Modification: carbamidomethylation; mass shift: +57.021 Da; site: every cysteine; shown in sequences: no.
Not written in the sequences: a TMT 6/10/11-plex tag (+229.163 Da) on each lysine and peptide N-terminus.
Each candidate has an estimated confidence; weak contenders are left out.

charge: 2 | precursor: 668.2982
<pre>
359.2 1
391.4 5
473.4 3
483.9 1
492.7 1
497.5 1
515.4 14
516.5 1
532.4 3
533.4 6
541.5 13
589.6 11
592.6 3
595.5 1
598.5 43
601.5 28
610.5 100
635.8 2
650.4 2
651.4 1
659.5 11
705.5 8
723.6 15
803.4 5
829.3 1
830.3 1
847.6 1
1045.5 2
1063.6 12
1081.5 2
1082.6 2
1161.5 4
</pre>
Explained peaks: y4-H2O at 515.4; y4-H2O iso1 at 516.5; b8-H3PO4^2+ at 532.4; y4 at 533.4; b3 at 541.5; prec-H2O^2+ at 659.5; b5-H3PO4 at 705.5; b5 at 803.4; b8-H3PO4 at 1063.6; b8 at 1161.5
Top hit: SGS(ph)FDSRDR (confidence 50%) or S(ph)GSFDSRDR (confidence 35%)
Protein match: Zinc finger CCCH domain-containing protein 13 (ZC3H13, Q5T200)
Organism: Homo sapiens
Neutral mass: 1334.582 Da

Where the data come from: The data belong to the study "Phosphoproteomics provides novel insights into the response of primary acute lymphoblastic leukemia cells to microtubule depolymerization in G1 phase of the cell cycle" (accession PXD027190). Sample: Homo sapiens. The protein sample was treated with trypsin for digestion. Acquired on Orbitrap Fusion Lumos. Fragment masses are of low resolution, good to about 0.5 m/z.